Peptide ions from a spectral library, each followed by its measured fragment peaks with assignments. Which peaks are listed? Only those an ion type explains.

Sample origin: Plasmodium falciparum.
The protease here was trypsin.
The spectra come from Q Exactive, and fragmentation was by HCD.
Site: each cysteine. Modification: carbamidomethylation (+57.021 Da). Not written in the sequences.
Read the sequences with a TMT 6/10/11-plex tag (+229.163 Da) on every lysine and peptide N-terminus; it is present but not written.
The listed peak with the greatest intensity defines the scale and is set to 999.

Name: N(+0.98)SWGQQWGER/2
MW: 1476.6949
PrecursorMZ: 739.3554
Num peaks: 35
112.087 58 imm(R-NH3)
158.093 112 y1-NH3+
159.077 30 internal GE-CO
159.092 287 imm(W)
175.119 381 y1+
186.087 81 internal GQ
187.072 69 internal GE
230.170 449 intact tag
244.108 33 internal WG
246.124 39 internal SW-CO
257.125 28 internal QQ
274.119 73 internal SW
314.146 59 internal GQQ
344.157 64 y3-NH3+
345.197 999 b1+
361.183 57 y3+
372.167 48 internal WGQ
373.151 29 internal WGE
432.230 103 b2+
459.199 28 internal SWGQ
500.226 35 internal WGQQ
530.236 89 y4-NH3+
547.263 73 y4+
590.314 51 a3+
618.309 76 b3+
675.329 105 b4+
775.394 61 a5+
803.388 138 b5+
860.402 57 y7+
903.453 34 a6+
931.448 87 b6+
1046.481 52 y8+
1115.501 33 y9-H2O+
1116.489 32 y9-NH3+
1133.513 574 y9+
How sure: confident

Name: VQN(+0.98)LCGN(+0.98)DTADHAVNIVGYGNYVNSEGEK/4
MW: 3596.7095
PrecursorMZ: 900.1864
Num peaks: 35
110.072 502 imm(H)
136.076 999 imm(Y)
172.072 78 internal GN
193.097 131 internal GY-CO
202.082 61 internal NS
209.103 57 internal HA
221.092 116 internal GY
230.170 472 intact tag
250.118 53 internal NY-CO
278.114 57 internal NY
301.244 75 a1+
324.130 47 internal ADH
329.239 105 b1+
335.135 99 internal YGN
376.276 529 y1+
457.297 131 b2+
505.318 138 y2+
562.340 532 y3+
572.324 417 b3+
673.372 47 y4-H2O+
685.408 109 b4+
691.382 178 y4+
778.415 219 y5+
778.846 314 b12++
814.365 300 b13++
863.899 170 b14++
875.429 115 y6-NH3+
892.457 291 y6+
920.921 453 b15++
977.462 125 b16++
991.526 109 y7+
1017.487 61 b7+
1132.516 75 b8+
1304.596 46 b10+
1419.625 180 b11+
How sure: confident

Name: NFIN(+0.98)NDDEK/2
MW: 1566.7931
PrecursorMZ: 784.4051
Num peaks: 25
120.081 43 imm(F)
230.170 999 intact tag
316.218 128 a1+
344.213 403 b1+
376.276 233 y1+
463.287 204 a2+
487.308 43 y2-H2O+
491.282 274 b2+
505.319 264 y2+
576.371 44 a3+
604.366 74 b3+
620.346 136 y3+
702.366 22 b4-NH3+
719.393 193 b4+
735.373 36 y4+
775.889 18 parent-NH3++
832.389 22 y5-NH3+
833.431 25 b5+
849.415 83 y5+
948.463 65 b6+
964.443 54 y6+
1063.490 76 b7+
1077.527 30 y7+
1192.530 19 b8+
1224.594 27 y8+
How sure: confident